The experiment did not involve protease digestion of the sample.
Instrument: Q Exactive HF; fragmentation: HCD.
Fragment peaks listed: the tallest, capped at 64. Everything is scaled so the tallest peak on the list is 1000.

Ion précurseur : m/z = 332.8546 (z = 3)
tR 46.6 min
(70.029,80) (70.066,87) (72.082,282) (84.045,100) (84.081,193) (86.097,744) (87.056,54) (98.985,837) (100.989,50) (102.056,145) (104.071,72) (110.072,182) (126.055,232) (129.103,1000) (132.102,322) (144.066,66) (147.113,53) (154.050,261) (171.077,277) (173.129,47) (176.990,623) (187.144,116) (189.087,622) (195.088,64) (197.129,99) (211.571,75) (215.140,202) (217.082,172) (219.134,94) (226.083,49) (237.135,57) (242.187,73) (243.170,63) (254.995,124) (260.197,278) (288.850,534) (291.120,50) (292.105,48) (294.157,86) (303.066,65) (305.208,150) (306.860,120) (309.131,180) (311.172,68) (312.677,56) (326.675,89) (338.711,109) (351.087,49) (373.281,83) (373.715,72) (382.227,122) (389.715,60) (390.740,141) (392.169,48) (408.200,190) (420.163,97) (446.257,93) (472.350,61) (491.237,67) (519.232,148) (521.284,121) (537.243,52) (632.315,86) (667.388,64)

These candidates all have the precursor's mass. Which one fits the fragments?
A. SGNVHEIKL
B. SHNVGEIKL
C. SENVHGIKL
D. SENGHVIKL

Candidate D: SENGHVIKL. The number of matched b and y ions is 4 for A, 4 for B, 6 for C and 8 for D.

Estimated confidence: 99%
Marked peaks:
y1	132.102
y2	260.197
y3	373.281
y3 2+	187.144
y4	472.350
y5 2+	305.208
y7 2+	390.740
b2	217.082
y2-H2O	242.187
y2-NH3	243.170
y7-NH3 2+	382.227
y8-H2O 2+	446.257
a2	189.087
internal GHV	294.157
internal NGH	309.131
internal NGHV	408.200
immonium V	72.082
immonium E-H2O	84.045
immonium K-NH3	84.081
immonium L/I	86.097
immonium N	87.056
immonium E	102.056
immonium H	110.072